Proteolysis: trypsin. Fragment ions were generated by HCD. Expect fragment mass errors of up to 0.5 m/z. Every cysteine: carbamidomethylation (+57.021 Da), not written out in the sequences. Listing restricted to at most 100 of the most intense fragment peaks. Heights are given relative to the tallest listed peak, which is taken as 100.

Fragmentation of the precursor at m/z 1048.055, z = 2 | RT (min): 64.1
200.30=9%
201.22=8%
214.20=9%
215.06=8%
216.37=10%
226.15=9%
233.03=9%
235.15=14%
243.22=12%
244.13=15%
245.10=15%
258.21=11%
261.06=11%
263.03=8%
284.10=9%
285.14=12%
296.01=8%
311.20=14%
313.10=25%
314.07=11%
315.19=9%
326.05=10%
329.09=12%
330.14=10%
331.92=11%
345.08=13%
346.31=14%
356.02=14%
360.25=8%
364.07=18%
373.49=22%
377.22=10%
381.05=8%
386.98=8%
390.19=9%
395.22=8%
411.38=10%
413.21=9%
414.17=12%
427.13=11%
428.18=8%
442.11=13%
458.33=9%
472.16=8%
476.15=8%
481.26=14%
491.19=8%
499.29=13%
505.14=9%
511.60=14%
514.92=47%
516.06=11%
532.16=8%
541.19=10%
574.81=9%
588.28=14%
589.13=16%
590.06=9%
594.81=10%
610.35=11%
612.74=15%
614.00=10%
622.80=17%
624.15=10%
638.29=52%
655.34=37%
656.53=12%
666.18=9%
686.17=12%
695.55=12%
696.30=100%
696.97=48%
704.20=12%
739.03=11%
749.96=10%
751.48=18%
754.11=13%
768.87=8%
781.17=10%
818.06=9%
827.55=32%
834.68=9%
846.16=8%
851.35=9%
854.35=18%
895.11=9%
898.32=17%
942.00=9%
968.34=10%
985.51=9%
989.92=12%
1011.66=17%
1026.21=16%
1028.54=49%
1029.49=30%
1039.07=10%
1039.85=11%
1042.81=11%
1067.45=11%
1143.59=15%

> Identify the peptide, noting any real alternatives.
GAALEFDFTDLFIPQVRR
Reliability: 99%
Close rivals: nothing close

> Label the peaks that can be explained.
- y5, 655.34
- y8 +LFI, 1028.54
- y9 +D, 1143.59
- y11^2+ +FT, 696.30
- y13^2+ +FD, 827.55
- b4, 313.10
- b5 +E, 442.11
- b6 +F, 589.13
- b7 +D, 704.20
- b8 +F, 851.35
- b10 +TD, 1067.45
- y3-NH3, 413.21
- y5-NH3, 638.29
- b7-H2O, 686.17
- a4, 285.14
- a5, 414.17
- p-H2O^2+, 1039.07
- y5 iso1, 656.53
- y8 iso1, 1029.49

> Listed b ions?
b4, b5, b6, b7, b8 and b10.

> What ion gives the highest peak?
At m/z 696.30 the ion is y11^2+, which denotes the last 11 residues (FTDLFIPQVRR), charge 2+.